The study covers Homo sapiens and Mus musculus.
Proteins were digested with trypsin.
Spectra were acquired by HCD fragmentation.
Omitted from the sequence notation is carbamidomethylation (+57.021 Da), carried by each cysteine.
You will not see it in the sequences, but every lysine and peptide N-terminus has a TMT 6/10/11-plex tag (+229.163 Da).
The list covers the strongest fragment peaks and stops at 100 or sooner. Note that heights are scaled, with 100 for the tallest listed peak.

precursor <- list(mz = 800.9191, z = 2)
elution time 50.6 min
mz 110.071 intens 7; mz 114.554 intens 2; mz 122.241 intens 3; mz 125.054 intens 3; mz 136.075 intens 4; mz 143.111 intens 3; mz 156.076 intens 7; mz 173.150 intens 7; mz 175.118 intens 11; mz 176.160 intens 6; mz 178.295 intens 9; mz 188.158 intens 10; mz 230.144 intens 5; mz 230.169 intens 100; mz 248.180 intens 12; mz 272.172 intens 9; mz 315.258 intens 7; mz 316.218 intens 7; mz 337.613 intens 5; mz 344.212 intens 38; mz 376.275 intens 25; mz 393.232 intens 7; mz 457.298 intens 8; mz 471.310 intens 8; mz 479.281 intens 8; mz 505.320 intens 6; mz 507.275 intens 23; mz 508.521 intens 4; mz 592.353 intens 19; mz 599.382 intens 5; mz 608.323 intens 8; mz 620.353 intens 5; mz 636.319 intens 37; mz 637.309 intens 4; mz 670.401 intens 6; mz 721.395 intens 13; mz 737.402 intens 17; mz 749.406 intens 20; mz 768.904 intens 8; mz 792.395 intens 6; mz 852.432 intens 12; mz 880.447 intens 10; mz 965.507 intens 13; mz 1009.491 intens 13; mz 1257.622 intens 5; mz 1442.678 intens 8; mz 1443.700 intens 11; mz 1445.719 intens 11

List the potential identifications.
NYELMESEK
Conf.: 99%

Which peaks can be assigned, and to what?
Y immonium at 136.08, cleaved tag at 230.17, a1 at 316.22, b1 at 344.21, y1 at 376.28, a2 at 479.28, y2 at 505.32, b2 at 507.28, y3 at 592.35, a3 at 608.32, b3 at 636.32, y4 at 721.40, b4 at 749.41, precursor-NH3^2 at 792.40, y5 at 852.43, b5 at 880.45, y6 at 965.51, b6 at 1009.49, y8 at 1257.62

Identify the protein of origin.
Erlin-2 (ERLIN2, O94905, Homo sapiens), residues 182 to 190 (shared; other genes: 1).